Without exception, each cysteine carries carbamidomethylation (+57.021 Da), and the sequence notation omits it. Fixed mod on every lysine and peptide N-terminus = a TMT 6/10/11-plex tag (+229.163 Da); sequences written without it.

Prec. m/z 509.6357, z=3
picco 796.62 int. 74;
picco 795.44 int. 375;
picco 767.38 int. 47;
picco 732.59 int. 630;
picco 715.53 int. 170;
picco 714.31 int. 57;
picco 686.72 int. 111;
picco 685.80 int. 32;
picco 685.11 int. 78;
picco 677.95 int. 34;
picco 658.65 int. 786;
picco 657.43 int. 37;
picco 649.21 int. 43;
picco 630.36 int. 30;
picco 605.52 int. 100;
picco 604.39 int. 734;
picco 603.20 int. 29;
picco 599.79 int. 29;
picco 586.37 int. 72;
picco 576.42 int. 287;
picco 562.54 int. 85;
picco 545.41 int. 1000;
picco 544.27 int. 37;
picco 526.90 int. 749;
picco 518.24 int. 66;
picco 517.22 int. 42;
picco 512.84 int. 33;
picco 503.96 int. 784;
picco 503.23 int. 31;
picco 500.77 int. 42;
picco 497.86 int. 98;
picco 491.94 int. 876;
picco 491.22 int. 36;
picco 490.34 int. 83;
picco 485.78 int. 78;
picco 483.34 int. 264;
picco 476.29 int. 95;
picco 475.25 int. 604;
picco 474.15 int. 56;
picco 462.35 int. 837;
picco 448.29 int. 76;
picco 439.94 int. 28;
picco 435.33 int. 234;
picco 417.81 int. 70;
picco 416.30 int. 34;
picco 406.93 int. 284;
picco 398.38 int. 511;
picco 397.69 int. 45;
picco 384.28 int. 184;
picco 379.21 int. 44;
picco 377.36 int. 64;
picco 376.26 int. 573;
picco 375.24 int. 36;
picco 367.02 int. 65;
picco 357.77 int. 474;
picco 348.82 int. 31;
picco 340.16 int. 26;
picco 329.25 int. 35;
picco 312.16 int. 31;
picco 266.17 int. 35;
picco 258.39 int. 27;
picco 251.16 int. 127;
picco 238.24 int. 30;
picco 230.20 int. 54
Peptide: VSELHQEVK
Confidence: secure
Molecular formula: C62[13C]8H117N15[15N]2O20 | Error: -1.1 ppm | Intensity explained: 68% | Cleavages seen: 8 of 8 | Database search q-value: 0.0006 | Order not shown by the fragments: none
Assignments: 329.25 is b1 | 376.26 is y1 | 377.36 is y1 13C | 398.38 is b5(2+) | 416.30 is b2 | 435.33 is y5(2+) | 462.35 is b6(2+) | 475.25 is y2 | 476.29 is y2 13C | 491.94 is y6(2+) | 503.96 is p-18(3+) | 526.90 is b7(2+) | 545.41 is b3 | 576.42 is b8(2+) | 586.37 is y3-18 | 599.79 is y8(2+) | 604.39 is y3 | 605.52 is y3 13C | 732.59 is y4 | 795.44 is b5 | 796.62 is b5 13C

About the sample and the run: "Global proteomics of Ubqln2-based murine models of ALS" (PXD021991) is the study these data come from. The study covers Homo sapiens and Mus musculus. Experimental condition: material: hippocampus; tmt channels: Ubqln2 knockout and wild type littermates mixed; method: TMT10-plex SPS-MS3, Orbitrap Fusion; fraction: 1. The digesting enzyme was trypsin. MS/MS fragmentation: CID. Low-resolution MS/MS; allow 0.5 m/z on fragment masses.